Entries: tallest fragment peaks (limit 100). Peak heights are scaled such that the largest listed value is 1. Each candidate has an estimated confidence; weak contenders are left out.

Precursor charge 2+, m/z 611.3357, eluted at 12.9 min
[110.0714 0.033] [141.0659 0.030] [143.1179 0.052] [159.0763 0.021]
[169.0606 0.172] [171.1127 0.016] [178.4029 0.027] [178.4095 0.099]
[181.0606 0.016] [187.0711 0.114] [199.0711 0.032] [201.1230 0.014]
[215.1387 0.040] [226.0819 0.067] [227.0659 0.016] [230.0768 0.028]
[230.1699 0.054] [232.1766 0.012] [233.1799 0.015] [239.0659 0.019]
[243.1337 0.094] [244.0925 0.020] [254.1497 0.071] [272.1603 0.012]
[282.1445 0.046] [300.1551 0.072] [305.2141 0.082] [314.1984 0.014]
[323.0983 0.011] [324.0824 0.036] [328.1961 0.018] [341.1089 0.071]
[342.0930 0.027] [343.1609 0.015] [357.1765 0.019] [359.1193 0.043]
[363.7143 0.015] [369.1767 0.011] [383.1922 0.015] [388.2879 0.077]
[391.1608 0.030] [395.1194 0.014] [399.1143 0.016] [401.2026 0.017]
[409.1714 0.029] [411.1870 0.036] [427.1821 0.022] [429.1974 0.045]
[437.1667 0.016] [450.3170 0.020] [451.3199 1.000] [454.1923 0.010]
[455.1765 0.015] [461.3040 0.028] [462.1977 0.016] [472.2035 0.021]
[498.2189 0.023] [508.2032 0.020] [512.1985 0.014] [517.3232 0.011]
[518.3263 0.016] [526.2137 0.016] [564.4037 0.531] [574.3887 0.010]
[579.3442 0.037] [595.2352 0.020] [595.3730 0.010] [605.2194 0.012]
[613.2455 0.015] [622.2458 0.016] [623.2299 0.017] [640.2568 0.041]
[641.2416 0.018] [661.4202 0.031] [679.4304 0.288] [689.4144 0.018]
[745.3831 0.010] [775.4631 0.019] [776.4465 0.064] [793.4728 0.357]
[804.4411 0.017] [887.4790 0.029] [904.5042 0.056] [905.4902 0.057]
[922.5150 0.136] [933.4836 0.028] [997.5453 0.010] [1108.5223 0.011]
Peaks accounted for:
m/z 143.1179: internal GL-CO
m/z 159.0763: a2
m/z 169.0606: b2-H2O
m/z 171.1127: internal GL
m/z 187.0711: b2
m/z 215.1387: internal LE-CO
m/z 226.0819: internal EN-H2O
m/z 230.0768: internal ND
m/z 243.1337: internal LE
m/z 244.0925: internal EN
m/z 272.1603: a3
m/z 282.1445: b3-H2O
m/z 300.1551: b3
m/z 305.2141: intact tag
m/z 341.1089: internal END-H2O
m/z 343.1609: internal NDL
m/z 357.1765: internal LEN
m/z 359.1193: internal END
m/z 401.2026: a4
m/z 411.1870: b4-H2O
m/z 429.1974: b4
m/z 451.3199: y1
m/z 472.2035: internal LEND
m/z 526.2137: b5-NH3
m/z 564.4037: y2
m/z 640.2568: b6-H2O
m/z 641.2416: b6-NH3
m/z 661.4202: y3-H2O
m/z 679.4304: y3
m/z 775.4631: y4-H2O
m/z 776.4465: y4-NH3
m/z 793.4728: y4
m/z 904.5042: y5-H2O
m/z 905.4902: y5-NH3
m/z 922.5150: y5
Putative peptide: EGLENDLK[TMTpro]
Chance of being right: 99%
Elemental formula: C46[13C]7H89N11[15N]2O19
Calculated mass: 1220.6573 Da
Intensity explained: 75%
Backbone bonds with an ion: 6 of 7
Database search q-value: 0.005
From protein: Programmed cell death 6-interacting protein (PDCD6IP, Q8WUM4)

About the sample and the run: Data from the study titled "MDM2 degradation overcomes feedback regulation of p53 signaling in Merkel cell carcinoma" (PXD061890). The origin of the sample is Homo sapiens. Proteolysis: trypsin. Setup: Orbitrap Fusion Lumos, HCD.